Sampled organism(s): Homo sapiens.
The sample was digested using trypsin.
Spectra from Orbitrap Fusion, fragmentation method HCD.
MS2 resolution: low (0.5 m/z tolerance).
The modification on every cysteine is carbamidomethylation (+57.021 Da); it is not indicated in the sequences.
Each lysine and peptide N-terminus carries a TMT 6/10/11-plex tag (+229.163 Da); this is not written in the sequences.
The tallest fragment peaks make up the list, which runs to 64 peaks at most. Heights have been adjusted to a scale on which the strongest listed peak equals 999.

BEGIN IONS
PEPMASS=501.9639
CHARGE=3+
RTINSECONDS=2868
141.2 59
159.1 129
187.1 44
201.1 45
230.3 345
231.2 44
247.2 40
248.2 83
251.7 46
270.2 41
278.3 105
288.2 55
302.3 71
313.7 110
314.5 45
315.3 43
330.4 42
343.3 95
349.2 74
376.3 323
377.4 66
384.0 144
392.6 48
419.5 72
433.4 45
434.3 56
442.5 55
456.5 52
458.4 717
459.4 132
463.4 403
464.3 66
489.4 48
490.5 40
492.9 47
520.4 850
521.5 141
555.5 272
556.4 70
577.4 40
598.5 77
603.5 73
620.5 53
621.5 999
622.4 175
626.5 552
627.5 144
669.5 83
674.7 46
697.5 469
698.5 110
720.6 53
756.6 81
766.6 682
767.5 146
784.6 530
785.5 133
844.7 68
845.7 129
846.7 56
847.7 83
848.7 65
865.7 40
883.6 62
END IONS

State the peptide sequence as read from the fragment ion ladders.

From precursor m/z 501.9639 and charge 3+, the neutral mass comes to 1502.870 Da.

y series, reading in from the C-terminus, initial value water plus a proton (19.018):
y1 376.3: +357.3 = K(+229.16)
y2 463.4: +87.1 = S
y3 520.4: +57.0 = G
y4 621.5: +101.1 = T
y5 720.6: +99.1 = V
Last y ion to whole peptide (MH+): 783.3 = a stretch that the mass alone does not identify

b series, N-terminal end first, starting from the mass of a proton (1.007):
b1 343.3: +342.3 = L/I with the terminal +229.16
b2 458.4: +115.1 = D
b3 555.5: +97.1 = P
b4 626.5: +71.0 = A
b5 697.5: +71.0 = A
b6 784.6: +87.1 = S
b7 883.6: +99.0 = V

Assigned peptide LDPAASVTGSK, theoretical mass 1502.871 Da. The ladders do not distinguish L from I.

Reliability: 99%
Labelled peaks: y1 at 376.3, y2 at 463.4, y3 at 520.4, y4 at 621.5, y5 at 720.6, b1 at 343.3, b2 at 458.4, b3 at 555.5, b3^2+ at 278.3, b4 at 626.5, b5 at 697.5, b6 at 784.6, b7 at 883.6, b7^2+ at 442.5, b8^2+ at 492.9, y4-18 at 603.5, b6-18 at 766.6, b6-18^2+ at 384.0, a4 at 598.5, y1 13C at 377.4, b2 13C at 459.4, y2 13C at 464.3, b3 13C at 556.4, y4 13C at 622.4, b4 13C at 627.5, b5 13C at 698.5, b6-18 13C at 767.5, b6 13C at 785.5